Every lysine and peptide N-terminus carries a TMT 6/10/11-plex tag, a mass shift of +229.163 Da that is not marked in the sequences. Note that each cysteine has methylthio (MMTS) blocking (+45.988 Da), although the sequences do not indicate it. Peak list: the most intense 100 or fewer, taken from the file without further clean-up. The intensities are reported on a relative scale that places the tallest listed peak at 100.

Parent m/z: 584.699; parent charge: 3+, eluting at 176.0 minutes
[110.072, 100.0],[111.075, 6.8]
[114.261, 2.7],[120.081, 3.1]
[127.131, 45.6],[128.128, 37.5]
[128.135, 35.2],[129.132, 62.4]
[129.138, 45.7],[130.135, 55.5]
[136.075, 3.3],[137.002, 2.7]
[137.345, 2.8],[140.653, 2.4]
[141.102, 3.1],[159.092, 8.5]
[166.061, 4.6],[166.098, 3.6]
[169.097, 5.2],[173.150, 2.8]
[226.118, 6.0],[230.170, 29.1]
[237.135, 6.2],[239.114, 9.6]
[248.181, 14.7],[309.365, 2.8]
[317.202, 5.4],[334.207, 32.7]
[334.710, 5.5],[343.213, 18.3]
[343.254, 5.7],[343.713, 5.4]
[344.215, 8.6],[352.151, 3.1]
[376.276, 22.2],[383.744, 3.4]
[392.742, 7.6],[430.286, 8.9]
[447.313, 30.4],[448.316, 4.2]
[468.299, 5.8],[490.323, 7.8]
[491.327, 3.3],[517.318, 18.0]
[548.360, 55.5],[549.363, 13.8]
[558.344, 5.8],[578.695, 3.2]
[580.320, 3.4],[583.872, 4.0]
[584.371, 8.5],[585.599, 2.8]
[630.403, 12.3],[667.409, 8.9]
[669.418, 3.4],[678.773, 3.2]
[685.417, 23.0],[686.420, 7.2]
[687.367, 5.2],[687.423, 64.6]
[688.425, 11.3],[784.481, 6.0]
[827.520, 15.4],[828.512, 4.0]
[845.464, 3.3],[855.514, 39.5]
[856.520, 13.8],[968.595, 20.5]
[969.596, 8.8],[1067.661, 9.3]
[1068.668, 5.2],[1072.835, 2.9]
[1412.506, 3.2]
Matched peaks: y1 (376.276) | y2 (447.313) | y3 (548.360) | y4 (685.417) | y4++ (343.213) | b1 (317.202) | b2 (430.286) | b3 (517.318) | b4 (630.403) | b5 (687.423) | b6 (784.481) | b7 (855.514) | b8 (968.595) | b9 (1067.661) | y4-H2O (667.409) | y4-H2O++ (334.207) | y5-H2O++ (383.744) | b5-H2O (669.418) | a7 (827.520) | prec-H2O+++ (578.695) | int PA-CO (141.102) | int PA (169.097) | int GPA (226.118) | int VH (237.135) | int HT (239.114) | Imm-H (110.072) | whole tag (230.170) | tag reporter (127.131) | tag reporter (128.128) | tag reporter (128.135) | tag reporter (129.132) | tag reporter (129.138) | tag reporter (130.135) | Imm-H M+1 (111.075) | y4-H2O++ M+1 (334.710) | y4++ M+1 (343.713) | y2 M+1 (448.316) | y3 M+1 (549.363) | y4 M+1 (686.420) | b5 M+1 (688.425) | b7 M+1 (856.520) | b8 M+1 (969.596) | b9 M+1 (1068.668)
Putative IDs:
- SLSLGPALVHTAK (0.99)
Modified residues: only the fixed ones
Elemental formula: C74[13C]8H140N18[15N]2O21
Theoretical neutral mass: 1751.0711 Da
Matched intensity: 87%
Cleavages seen: 12 of 12
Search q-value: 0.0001
From protein: Succinate dehydrogenase cytochrome b560 subunit, mitochondrial (SDHC, A0A5F9DV36)
Species: Oryctolagus cuniculus
Neutral mass: 1751.075 Da
Order taken from the database: none

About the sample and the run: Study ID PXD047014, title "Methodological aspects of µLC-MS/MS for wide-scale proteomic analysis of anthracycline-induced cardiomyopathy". Sample from Oryctolagus cuniculus. Protease for the digest: trypsin. Acquisition: HCD on Q Exactive.